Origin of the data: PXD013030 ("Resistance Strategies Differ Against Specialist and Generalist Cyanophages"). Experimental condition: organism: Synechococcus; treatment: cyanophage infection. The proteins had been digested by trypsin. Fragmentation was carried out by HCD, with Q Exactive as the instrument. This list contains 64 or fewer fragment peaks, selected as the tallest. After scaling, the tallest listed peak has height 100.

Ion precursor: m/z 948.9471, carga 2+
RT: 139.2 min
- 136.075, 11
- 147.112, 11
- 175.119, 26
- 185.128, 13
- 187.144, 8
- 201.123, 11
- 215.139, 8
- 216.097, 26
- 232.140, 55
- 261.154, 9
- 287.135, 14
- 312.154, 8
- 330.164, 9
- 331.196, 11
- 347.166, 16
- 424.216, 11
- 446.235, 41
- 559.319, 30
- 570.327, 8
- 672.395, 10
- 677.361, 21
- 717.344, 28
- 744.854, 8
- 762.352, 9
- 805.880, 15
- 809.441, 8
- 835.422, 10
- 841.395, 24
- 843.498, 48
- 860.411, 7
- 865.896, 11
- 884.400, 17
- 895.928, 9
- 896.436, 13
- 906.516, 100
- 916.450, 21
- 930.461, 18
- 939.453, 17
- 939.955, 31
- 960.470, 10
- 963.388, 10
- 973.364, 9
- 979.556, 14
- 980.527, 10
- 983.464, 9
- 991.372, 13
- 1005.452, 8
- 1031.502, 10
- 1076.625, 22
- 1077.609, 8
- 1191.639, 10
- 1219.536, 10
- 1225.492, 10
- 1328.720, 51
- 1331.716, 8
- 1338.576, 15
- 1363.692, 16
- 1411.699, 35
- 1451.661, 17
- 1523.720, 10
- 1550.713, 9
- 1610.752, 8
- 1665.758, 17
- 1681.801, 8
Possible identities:
- SQASC[+57.0215]GDDGLPHLIVDGR - 99%
Calculated mass: 1895.8796 Da
Backbone bonds with an ion: 13 of 17
Specificity: one end was not made by the enzyme
Fragment ions: 175.119 -> y1, 232.140 -> y2, 347.166 -> y3, 446.235 -> y4, 559.319 -> y5, 672.395 -> y6, 906.516 -> y8, 1076.625 -> y10, 1191.639 -> y11, 1363.692 -> y13, 1523.720 -> y14, 1610.752 -> y15, 805.880 -> y15 2+, 1681.801 -> y16, 841.395 -> y16 2+, 216.097 -> b2, 287.135 -> b3, 991.372 -> b10, 1225.492 -> b12, 1338.576 -> b13, 1451.661 -> b14, 1550.713 -> b15, 1665.758 -> b16, 896.436 -> y17-H2O 2+, 973.364 -> b10-H2O, 963.388 -> a10, 939.955 -> p-H2O 2+